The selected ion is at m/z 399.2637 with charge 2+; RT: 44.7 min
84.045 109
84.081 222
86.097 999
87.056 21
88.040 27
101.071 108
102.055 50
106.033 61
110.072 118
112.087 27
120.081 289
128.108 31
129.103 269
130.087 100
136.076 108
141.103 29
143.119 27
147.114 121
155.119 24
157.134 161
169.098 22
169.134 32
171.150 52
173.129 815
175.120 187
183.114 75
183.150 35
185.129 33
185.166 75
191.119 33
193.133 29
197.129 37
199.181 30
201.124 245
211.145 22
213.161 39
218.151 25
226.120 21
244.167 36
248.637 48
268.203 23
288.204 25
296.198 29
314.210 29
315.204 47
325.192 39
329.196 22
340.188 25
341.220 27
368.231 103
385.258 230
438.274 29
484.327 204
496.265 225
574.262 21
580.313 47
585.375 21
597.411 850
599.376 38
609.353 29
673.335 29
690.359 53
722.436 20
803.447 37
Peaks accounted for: 86.097 imm. L/I, 112.087 imm. R-NH3, 169.134 internal VP-CO, 173.129 a2, 175.120 y1, 183.114 b2-H2O, 183.150 internal PL-CO, 185.166 internal VL-CO, 197.129 internal VP, 201.124 b2, 211.145 internal PL, 213.161 internal VL, 288.204 y2, 296.198 b3-H2O, 314.210 b3, 368.231 y3-NH3, 385.258 y3, 484.327 y4, 597.411 y5
Potential peptides:
- TVLVPLR (0.70)
Neutral mass: 796.513 Da

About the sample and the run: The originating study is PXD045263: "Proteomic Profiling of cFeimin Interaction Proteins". Sample source (organism): Homo sapiens. Conditions of this sample: strain: HSkMC; material: skeletal muscle cells; genotype: overexpression of Flag-tagged cFeimin; treatment: adenoviral infection; bait Flag-cFeimin; time: 48 h differentiation; extract: anti-Flag (DYKDDDK) agarose pull-down; fraction: gel region 50-75 kDa. The protein sample was treated with trypsin for digestion. The mass spectrometer used was Orbitrap Fusion, with HCD as the fragmentation method.